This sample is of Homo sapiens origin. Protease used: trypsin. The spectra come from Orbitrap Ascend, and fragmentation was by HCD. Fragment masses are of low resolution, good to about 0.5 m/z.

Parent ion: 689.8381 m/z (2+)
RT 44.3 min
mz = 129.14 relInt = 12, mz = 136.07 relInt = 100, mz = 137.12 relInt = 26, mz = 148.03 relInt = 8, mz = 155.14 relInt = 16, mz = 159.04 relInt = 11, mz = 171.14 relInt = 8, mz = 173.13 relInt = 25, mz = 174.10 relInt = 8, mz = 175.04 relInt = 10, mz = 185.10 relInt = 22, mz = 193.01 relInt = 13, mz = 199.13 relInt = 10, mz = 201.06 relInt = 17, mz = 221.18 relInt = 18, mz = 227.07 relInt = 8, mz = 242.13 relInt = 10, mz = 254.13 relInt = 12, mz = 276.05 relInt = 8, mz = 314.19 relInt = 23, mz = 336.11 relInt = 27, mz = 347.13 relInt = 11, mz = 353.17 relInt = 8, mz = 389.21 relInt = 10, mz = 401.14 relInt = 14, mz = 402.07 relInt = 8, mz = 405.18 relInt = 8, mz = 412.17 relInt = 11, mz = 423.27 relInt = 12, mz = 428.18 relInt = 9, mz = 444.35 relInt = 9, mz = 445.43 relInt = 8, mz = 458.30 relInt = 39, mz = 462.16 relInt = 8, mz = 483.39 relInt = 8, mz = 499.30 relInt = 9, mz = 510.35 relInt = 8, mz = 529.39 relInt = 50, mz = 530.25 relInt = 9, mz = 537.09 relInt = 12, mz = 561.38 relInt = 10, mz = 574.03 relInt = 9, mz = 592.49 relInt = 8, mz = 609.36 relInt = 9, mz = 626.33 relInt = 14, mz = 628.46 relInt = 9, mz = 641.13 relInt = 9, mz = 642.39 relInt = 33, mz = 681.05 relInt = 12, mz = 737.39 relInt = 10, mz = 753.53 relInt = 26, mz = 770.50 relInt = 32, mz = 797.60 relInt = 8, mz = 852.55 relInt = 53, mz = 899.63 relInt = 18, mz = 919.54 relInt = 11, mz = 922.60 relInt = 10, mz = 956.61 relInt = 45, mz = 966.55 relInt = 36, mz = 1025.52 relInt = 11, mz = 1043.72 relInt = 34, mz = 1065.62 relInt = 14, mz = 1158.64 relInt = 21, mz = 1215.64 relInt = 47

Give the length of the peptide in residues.
13 residues.

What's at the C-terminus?
K (lysine).

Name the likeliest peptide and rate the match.
- YGDSGEQIAGFVK(+8) (99%)

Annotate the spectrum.
155.14 y1, 221.18 b2, 254.13 y2, 336.11 b3, 405.18 b4-H2O, 423.27 b4, 458.30 y4, 462.16 b5-H2O, 529.39 y5, 530.25 y5 13C, 609.36 b6, 642.39 y6, 681.05 prec-H2O++, 737.39 b7, 770.50 y7, 899.63 y8, 956.61 y9, 1043.72 y10, 1158.64 y11, 1215.64 y12